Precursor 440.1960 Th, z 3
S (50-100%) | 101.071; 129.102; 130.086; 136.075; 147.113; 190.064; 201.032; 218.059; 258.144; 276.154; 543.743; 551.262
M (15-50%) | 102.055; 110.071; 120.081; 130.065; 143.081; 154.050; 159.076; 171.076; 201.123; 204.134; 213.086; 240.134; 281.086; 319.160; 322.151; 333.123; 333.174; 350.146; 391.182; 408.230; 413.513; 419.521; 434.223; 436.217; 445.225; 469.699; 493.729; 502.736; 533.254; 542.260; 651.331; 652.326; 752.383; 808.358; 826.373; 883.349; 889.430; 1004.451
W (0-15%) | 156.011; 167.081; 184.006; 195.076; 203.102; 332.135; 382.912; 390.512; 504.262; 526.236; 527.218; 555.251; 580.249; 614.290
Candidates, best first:
- GC(+57.02)PDHTFLDEK - 99%
Modifications: carbamidomethylation on C2 | Bonds covered: 9 of 10 | Protein: Mucin-2 (MUC2, Q02817) | Residues: 699-709 | Protein's organism: Homo sapiens | Measured neutral mass: 1317.566 Da
Assigned peaks: 147.113 [y1], 276.154 [y2], 391.182 [y3], 504.262 [y4], 651.331 [y5], 752.383 [y6], 889.430 [y7], 445.225 [y7^2], 1004.451 [y8], 502.736 [y8^2], 551.262 [y9^2], 218.059 [b2], 129.102 [y1-H2O], 130.086 [y1-NH3], 258.144 [y2-H2O], 436.217 [y7-H2O^2], 493.729 [y8-H2O^2], 542.260 [y9-H2O^2], 190.064 [a2], 213.086 [internal PD], 350.146 [internal PDH], 102.055 [immonium E], 110.071 [immonium H], 120.081 [immonium F]

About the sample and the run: Sample organism: Homo sapiens. Sample details: material: colorectal tissue, microdissected cells (FFPE); clinical group: normal mucosa. Fragmentation used: HCD.